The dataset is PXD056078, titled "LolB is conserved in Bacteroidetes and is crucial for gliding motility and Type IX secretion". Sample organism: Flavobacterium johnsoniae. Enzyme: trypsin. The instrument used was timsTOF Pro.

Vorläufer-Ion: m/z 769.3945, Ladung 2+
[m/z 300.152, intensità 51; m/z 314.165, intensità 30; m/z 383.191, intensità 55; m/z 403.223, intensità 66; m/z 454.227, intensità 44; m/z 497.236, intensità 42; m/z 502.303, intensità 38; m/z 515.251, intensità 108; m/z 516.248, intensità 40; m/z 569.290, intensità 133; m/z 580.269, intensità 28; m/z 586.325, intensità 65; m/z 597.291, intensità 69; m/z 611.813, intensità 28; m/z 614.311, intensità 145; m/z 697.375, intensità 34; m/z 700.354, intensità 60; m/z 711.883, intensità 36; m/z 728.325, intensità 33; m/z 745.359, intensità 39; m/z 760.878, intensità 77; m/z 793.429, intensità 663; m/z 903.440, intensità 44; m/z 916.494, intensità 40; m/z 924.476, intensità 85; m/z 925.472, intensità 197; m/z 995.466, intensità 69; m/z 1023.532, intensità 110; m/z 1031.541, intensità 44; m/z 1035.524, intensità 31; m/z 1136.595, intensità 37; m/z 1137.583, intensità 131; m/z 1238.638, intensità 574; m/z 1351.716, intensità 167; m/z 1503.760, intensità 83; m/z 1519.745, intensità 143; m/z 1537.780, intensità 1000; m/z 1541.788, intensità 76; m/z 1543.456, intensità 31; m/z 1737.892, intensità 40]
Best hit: DALTNVMPH[+57.0215]VEVR (confidence 75%); or anything else (confidence 25%)
Explained peaks:
m/z 403.22: y3
m/z 502.30: y4
m/z 793.43: y6
m/z 924.48: y7
m/z 1023.53: y8
m/z 1137.58: y9
m/z 569.29: y9++
m/z 1238.64: y10
m/z 1351.72: y11
m/z 711.88: y12++
m/z 300.15: b3
m/z 515.25: b5
m/z 614.31: b6
m/z 745.36: b7
m/z 454.23: y7-NH3++
m/z 383.19: b4-H2O
m/z 497.24: b5-H2O
m/z 597.29: b6-NH3
m/z 728.33: b7-NH3
m/z 760.88: precursor-NH3++
m/z 1537.78: precursor